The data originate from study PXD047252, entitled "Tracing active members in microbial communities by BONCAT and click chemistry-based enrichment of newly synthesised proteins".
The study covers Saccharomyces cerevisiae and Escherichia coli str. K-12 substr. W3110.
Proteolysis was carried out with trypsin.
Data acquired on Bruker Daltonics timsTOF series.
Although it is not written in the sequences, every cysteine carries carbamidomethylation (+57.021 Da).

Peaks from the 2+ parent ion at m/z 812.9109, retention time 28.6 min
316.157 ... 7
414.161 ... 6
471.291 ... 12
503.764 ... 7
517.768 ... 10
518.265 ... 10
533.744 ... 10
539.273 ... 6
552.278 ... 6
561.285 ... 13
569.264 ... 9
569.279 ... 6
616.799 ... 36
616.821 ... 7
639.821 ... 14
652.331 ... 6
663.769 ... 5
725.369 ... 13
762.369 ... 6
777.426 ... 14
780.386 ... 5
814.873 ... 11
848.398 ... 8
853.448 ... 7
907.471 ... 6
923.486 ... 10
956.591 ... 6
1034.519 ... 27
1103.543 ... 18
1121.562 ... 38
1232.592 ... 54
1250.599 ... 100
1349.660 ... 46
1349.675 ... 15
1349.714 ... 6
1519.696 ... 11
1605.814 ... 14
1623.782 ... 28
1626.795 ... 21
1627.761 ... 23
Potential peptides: {"AIAELAHAEQSEVVAS": "more likely than not"}
Peaks accounted for: b10++ (517.768); b11-H2O++ (552.278); b11++ (561.285); b12-H2O++ (616.799); b8 (777.426); y8 (848.398); b10 (1034.519); b11-H2O (1103.543); b11 (1121.562); b12-H2O (1232.592); b12 (1250.599); b13 (1349.675)